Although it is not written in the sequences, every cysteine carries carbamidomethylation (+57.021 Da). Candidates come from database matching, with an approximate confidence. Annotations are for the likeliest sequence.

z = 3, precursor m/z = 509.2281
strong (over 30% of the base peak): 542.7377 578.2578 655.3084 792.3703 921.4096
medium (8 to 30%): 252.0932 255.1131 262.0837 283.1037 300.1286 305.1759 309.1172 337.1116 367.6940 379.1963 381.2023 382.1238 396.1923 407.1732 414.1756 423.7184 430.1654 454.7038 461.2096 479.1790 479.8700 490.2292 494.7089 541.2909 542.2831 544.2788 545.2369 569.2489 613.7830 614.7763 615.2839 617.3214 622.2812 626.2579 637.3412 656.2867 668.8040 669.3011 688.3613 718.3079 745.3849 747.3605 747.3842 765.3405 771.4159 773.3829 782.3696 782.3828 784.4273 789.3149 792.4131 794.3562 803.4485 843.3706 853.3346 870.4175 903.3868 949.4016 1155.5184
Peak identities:
- 283.1037: b(3)-NH3
- 300.1286: b(3)
- 379.1963: y(3)
- 414.1756: int(EHF)
- 461.2096: y(7)++
- 490.2292: y(4)-H2O
- 542.7377: y(8)++
- 569.2489: y(9)-H2O++
- 578.2578: y(9)++
- 613.7830: y(10)++
- 655.3084: y(5)
- 668.8040: y(11)-H2O++
- 669.3011: y(11)-NH3++
- 792.3703: y(6)
- 903.3868: y(7)-H2O
- 921.4096: y(7)
- 1155.5184: y(9)
Peptide matches:
#1 GNQAAYEHFETMK (confident)
Mods: none
Elemental formula: C66H96N18O22S
Precursor mass error: -2.8 ppm
Intensity explained: 47%
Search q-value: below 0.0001
Source protein: Vinculin (VCL, P18206)
Organism: Homo sapiens
Precursor neutral mass: 1524.662 Da
Specificity: one end was not made by the enzyme

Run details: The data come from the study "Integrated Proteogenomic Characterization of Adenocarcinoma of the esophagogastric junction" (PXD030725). organism=Homo sapiens. Sample conditions: material: esophagogastric junction tissue. Digest: trypsin. Data were collected on autoflex.